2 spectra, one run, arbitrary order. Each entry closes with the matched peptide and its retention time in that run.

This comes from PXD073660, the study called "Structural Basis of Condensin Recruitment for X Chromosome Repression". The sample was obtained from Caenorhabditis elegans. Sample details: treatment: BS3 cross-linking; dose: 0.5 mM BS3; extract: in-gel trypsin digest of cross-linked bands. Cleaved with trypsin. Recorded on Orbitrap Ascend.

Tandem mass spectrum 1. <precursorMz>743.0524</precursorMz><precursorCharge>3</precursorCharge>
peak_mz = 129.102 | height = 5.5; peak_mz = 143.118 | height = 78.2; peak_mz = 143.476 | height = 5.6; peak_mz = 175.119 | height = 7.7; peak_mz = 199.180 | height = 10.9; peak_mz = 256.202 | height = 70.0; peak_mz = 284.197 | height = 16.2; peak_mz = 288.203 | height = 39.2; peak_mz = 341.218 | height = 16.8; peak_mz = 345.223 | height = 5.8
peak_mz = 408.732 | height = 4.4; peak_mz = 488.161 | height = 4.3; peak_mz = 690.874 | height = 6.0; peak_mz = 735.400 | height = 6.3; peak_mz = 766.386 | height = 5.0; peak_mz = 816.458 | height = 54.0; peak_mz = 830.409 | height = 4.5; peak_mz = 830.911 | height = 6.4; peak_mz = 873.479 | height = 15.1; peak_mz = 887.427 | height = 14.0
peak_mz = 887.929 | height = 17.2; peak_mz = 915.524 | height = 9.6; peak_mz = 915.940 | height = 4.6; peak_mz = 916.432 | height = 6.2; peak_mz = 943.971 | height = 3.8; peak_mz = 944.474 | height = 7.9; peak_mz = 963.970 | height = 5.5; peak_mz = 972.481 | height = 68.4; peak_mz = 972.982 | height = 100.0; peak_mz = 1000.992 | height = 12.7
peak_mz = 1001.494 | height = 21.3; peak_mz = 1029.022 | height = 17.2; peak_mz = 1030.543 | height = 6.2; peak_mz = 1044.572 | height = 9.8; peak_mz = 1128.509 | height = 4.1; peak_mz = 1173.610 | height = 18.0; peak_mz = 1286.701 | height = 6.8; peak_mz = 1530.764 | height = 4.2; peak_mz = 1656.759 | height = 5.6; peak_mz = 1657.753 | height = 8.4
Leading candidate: [Carbamidomethyl]-ILGLNEDEIEEVPSKTDLR
Estimated confidence: good, 85%
Competing matches: another sequence or form (speculative, 15%)
Peak labels:
a1: 143.118
y1: 175.119
a2: 256.202
b2: 284.197
y2: 288.203
b3: 341.218
y7^2: 408.732
internal NEDE: 488.161
y7: 816.458
y14^2: 830.409
y14^2 13C: 830.911
y15^2: 887.427
y15^2 13C: 887.929
y8: 915.524
y16^2: 943.971
y16^2 13C: 944.474
y17-NH3^2: 963.970
y17^2: 972.481
y17^2 13C: 972.982
y18^2: 1029.022
y9: 1044.572
y10: 1173.610
y11: 1286.701
y13: 1530.764
RT: 53.9 min

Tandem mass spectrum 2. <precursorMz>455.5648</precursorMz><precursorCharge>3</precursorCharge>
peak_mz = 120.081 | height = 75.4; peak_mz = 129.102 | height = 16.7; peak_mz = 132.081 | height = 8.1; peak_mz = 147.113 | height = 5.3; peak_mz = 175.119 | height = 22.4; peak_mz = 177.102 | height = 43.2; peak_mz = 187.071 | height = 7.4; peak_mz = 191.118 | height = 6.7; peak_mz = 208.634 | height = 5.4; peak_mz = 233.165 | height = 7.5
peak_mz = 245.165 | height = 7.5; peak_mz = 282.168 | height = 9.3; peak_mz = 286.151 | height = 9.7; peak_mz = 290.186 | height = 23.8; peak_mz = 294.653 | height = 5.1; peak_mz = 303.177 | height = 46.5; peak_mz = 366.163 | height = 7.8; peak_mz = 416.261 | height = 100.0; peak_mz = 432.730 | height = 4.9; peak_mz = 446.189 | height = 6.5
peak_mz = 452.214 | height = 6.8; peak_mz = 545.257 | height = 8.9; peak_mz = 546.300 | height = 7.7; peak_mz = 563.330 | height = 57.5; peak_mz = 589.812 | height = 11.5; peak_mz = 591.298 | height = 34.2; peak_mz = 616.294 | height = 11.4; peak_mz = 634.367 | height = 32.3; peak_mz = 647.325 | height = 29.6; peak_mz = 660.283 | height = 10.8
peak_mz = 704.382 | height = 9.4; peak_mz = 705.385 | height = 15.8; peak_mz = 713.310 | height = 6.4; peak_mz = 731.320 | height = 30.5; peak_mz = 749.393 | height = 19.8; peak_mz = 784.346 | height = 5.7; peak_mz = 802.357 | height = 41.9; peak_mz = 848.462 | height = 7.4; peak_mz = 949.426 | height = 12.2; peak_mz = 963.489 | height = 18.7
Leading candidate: AN[Deamidated]SKDVDAFLQR
Estimated confidence: firm, 99%
Competing matches: none
Peak labels:
Imm-F: 120.081
y1: 175.119
b2: 187.071
y3^2: 208.634
y4^2: 282.168
y2-NH3: 286.151
y2: 303.177
b7^2: 366.163
y3: 416.261
internal N[Deamidated]SKD: 446.189
y9^2: 546.300
y4: 563.330
y10^2: 589.812
b6: 616.294
y5: 634.367
y11^2: 647.325
b7-H2O: 713.310
b7: 731.320
y6: 749.393
b8-H2O: 784.346
b8: 802.357
y7: 848.462
b9: 949.426
y8: 963.489
RT: 36.6 min